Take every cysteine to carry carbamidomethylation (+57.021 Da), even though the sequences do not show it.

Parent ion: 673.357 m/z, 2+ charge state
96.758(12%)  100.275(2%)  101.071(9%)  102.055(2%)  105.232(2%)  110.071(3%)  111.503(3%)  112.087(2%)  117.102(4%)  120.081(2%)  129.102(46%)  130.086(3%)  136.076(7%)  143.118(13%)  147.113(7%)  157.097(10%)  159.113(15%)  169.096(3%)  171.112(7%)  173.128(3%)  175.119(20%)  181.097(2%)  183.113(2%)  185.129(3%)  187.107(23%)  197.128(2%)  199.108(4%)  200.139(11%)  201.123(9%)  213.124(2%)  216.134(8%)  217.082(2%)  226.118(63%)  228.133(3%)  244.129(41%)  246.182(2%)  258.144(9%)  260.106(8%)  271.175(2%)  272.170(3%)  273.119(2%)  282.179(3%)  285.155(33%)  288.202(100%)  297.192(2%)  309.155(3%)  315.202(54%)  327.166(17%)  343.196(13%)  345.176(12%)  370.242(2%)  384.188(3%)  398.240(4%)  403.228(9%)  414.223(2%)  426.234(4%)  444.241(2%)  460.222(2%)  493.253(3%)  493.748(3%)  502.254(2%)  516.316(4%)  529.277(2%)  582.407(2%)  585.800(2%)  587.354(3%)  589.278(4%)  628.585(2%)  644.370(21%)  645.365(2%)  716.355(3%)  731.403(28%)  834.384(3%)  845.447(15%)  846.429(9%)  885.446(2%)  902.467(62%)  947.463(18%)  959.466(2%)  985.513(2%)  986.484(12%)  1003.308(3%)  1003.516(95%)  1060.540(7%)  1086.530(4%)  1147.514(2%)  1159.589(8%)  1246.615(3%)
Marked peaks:
112.087 imm R-NH3
129.102 internal GV-CO
157.097 internal GV
159.113 a2
169.096 b2-H2O
173.128 internal VT-CO
175.119 y1
183.113 internal VT-H2O
185.129 internal AL
187.107 b2
201.123 internal VT
216.134 a3
226.118 b3-H2O
244.129 b3
258.144 internal GVT
271.175 y2-NH3
273.119 internal TGN
288.202 y2
315.202 a4
343.196 b4
345.176 internal SGVT
403.228 y3
414.223 y8-H2O++
426.234 b5-H2O
444.241 b5
493.253 y10-H2O++
493.748 y10-NH3++
516.316 y4
587.354 y5
644.370 y6
731.403 y7
845.447 y8
885.446 y9-NH3
902.467 y9
985.513 y10-H2O
986.484 y10-NH3
1003.516 y10
Peptide call: VSGVTGNSGALDIR [confident, 99%]
Molecular formula: C55H96N18O21
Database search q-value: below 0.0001
Protein match: Uncharacterized protein (TRIADDRAFT_62006, B3SCK6)
Location: 748-761
Precursor neutral mass: 1344.699 Da

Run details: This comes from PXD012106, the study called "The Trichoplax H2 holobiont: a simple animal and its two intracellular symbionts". Sample origin: Trichoplax sp. H2. Recorded for this sample: material: whole animals. Cleaved with trypsin. Acquired on Q Exactive with HCD.